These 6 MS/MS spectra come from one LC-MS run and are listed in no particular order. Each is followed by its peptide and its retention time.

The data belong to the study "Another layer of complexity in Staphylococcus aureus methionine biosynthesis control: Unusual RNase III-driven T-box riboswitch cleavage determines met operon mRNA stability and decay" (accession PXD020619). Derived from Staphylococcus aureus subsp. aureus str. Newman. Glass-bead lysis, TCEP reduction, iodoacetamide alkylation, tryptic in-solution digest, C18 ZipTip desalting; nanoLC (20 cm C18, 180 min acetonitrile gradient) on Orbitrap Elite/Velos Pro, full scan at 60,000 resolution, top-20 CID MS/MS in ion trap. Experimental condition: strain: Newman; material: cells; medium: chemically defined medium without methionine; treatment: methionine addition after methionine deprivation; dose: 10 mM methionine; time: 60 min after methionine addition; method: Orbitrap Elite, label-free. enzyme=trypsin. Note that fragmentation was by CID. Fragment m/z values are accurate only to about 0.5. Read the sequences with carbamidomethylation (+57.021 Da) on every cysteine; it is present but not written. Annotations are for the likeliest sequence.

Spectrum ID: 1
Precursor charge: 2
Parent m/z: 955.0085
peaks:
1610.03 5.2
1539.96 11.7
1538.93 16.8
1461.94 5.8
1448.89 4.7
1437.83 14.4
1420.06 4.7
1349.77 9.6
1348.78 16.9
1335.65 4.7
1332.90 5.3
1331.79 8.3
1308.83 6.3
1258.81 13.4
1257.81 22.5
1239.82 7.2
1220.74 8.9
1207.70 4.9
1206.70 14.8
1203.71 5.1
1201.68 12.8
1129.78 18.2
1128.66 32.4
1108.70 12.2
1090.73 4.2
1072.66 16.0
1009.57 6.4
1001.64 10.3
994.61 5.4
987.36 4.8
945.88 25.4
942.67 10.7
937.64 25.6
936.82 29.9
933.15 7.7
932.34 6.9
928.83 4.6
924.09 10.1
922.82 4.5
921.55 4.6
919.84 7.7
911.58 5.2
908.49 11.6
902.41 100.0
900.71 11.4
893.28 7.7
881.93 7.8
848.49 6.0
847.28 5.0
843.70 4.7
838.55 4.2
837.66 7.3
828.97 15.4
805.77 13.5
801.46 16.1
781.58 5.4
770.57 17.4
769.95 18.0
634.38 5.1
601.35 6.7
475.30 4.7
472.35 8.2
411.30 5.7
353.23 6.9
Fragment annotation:
y4 472.35
y5 +E 601.35
y7 +TV 801.46
y8 +V 900.71
y9 +T 1001.64
y10 +A 1072.66
y11 +E 1201.68
y12 +F 1348.78
y13 +I 1461.94
b8 908.49
b9 +T 1009.57
b10 +V 1108.70
b12 +TV 1308.83
b13 +E 1437.83
y12-NH3 1331.79
b10-H2O 1090.73
p-H2O++ 945.88
y12-NH3 isotope 1332.90
y12 isotope 1349.77
Best hit: GKDFIFEATVTVEPEVK
Est. probability: 0.90
RT (min): 99.0

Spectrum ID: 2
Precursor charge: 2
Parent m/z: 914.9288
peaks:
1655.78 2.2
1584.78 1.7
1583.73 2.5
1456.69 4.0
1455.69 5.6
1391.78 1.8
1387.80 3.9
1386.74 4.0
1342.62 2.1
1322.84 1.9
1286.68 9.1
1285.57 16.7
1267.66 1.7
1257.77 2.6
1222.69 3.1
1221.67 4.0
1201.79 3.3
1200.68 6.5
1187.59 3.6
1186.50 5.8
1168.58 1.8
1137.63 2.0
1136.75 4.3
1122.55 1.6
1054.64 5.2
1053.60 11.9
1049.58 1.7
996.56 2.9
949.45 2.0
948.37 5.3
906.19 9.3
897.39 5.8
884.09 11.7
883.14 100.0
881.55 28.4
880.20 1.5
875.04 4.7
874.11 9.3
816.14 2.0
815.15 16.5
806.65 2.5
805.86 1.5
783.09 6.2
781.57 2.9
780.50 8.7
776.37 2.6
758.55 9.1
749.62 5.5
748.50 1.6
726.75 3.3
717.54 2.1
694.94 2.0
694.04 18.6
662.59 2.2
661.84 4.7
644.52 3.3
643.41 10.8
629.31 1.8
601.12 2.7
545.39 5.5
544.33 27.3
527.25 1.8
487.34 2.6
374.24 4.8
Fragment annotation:
y3 +QAR 374.24
y4 +L 487.34
y5 +G 544.33
y6 +V 643.41
y7 +H 780.50
y8 +T 881.55
y9 +D 996.56
y10 +G 1053.60
y11 +M[Oxidation] 1200.68
y13 +GE 1386.74
y13++ 694.04
y14++ +E 758.55
y15++ +I 815.15
b6 629.31
b7 +M[Oxidation] 776.37
b9 +GD 948.37
b11 +TH 1186.50
b12 +V 1285.57
b13 +G 1342.62
b14 +L 1455.69
b15 +Q 1583.73
b11-H2O 1168.58
p-H2O++ 906.19
y5 isotope 545.39
y6 isotope 644.52
y7 isotope 781.57
b9 isotope 949.45
y10 isotope 1054.64
b11 isotope 1187.59
y11 isotope 1201.79
b12 isotope 1286.68
y13 isotope 1387.80
b14 isotope 1456.69
b15 isotope 1584.78
Best hit: AEIEGEM[Oxidation]GDTHVGLQAR
Est. probability: 0.99
RT (min): 40.3

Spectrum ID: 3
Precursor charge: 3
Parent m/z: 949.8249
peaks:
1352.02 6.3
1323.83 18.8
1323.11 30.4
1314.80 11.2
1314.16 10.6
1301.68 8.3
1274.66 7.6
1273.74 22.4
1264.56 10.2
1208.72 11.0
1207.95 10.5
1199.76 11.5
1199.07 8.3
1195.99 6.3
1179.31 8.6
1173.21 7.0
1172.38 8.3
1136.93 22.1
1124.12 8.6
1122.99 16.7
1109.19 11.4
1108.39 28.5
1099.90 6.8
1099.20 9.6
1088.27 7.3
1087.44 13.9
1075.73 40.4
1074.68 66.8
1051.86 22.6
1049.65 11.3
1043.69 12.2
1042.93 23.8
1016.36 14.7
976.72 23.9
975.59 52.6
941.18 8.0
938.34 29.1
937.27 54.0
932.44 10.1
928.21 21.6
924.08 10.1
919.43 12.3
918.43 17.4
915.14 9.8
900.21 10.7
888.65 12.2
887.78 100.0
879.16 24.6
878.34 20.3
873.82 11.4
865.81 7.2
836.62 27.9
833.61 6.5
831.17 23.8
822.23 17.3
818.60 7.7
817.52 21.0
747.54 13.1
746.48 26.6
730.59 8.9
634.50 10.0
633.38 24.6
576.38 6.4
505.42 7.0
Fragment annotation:
y5 505.42
y6 +A 576.38
y7 +G 633.38
y8 +I 746.48
y9 +A 817.52
y10 +T 918.43
y11 +G 975.59
y12 +V 1074.68
y14 +NI 1301.68
y19++ 900.21
b9 1049.65
b13++ 730.59
b15++ +SN 831.17
b16++ +I 887.78
b17++ +V 937.27
b19++ +GT 1016.36
b20++ +A 1051.86
b21++ +I 1108.39
b22++ +G 1136.93
b23++ +A 1172.38
b24++ +A 1207.95
b26++ +MV 1323.11
b17-H2O++ 928.21
b21-H2O++ 1099.20
y7 isotope 634.50
y8 isotope 747.54
y9 isotope 818.60
y10 isotope 919.43
y11 isotope 976.72
y12 isotope 1075.73
Best hit: YGEDRVIDTPLAESNIVGTAIGAAMVGK
Est. probability: 0.99
RT (min): 135.2

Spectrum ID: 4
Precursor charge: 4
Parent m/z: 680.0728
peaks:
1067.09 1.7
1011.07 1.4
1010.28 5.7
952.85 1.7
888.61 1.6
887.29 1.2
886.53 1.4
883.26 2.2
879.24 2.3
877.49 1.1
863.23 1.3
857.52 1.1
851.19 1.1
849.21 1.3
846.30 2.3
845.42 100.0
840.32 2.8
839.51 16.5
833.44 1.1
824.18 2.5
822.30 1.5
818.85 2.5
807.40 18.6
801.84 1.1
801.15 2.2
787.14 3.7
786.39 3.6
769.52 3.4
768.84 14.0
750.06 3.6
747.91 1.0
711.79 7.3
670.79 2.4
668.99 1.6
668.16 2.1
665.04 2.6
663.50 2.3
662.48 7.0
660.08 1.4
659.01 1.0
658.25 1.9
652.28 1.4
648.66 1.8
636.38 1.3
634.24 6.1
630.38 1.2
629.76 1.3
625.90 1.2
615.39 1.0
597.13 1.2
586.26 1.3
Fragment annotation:
y14++ 879.24
y19+++ 768.84
y20+++ +D 807.40
y21+++ +N 845.42
y21-NH3+++ or y21-H2O+++ 839.51
Best hit: ALNDGDIDM[Oxidation]NAFQHFAFLDQYKK
Est. probability: 0.99
RT (min): 109.6

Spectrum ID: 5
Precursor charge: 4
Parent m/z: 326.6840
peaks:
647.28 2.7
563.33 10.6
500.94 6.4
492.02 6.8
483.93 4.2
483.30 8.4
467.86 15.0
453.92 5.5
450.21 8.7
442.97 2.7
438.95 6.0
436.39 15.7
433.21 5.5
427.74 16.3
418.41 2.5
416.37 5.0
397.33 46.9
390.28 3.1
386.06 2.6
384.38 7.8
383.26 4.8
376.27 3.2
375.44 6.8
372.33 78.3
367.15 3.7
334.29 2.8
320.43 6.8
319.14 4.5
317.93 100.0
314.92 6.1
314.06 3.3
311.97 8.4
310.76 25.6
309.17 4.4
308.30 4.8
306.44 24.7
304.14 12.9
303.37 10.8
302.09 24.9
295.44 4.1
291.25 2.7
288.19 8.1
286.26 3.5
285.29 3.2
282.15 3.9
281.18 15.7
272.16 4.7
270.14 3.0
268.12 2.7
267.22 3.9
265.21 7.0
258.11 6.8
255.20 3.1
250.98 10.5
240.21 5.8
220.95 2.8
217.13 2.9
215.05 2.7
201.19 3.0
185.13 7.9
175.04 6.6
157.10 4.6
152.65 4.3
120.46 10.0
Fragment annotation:
y1 +R 175.04
y2 +K 303.37
y3 +I 416.37
y6++ +VDL 372.33
b2 +RM[Oxidation] 304.14
b3 +E 433.21
b4++ +Q 281.18
Best hit: RM[Oxidation]EQVDLIKR
Est. probability: 0.99
RT (min): 19.6

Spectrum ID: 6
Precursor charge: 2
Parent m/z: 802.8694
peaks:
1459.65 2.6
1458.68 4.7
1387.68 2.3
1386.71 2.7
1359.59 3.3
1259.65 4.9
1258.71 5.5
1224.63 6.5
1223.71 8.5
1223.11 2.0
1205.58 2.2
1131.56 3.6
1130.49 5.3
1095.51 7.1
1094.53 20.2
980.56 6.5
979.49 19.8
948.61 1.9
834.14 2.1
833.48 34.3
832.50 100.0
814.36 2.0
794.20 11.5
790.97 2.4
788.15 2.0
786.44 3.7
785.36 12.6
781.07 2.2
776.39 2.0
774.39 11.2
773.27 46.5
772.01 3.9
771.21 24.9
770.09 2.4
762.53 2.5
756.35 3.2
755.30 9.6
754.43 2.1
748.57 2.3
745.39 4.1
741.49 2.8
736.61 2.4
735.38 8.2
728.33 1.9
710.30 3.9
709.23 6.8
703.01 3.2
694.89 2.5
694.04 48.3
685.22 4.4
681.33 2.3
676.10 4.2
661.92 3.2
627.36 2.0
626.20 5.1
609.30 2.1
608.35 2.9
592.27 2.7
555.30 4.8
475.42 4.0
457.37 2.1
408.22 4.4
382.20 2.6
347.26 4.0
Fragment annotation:
y3 +TVK 347.26
y4 +Q 475.42
y6 +PY 735.38
y7 +P 832.50
y8 +M[Oxidation] 979.49
y9 +D 1094.53
y10 +E 1223.71
y11 +Y 1386.71
y11++ 694.04
b3 +AFY 382.20
b5 +ED 626.20
b6 +M[Oxidation] 773.27
b9 +PPY 1130.49
b11 +QT 1359.59
b12 +V 1458.68
y4-H2O 457.37
y10-H2O 1205.58
b5-H2O 608.35
b6-H2O 755.30
a6 745.39
p-H2O++ 794.20
b5 isotope 627.36
b6-H2O isotope 756.35
b6 isotope 774.39
y7 isotope 833.48
y8 isotope 980.56
y9 isotope 1095.51
b9 isotope 1131.56
y10 isotope 1224.63
y11 isotope 1387.68
b12 isotope 1459.65
Best hit: AFYEDM[Oxidation]PPYQTVK
Est. probability: 0.99
RT (min): 61.7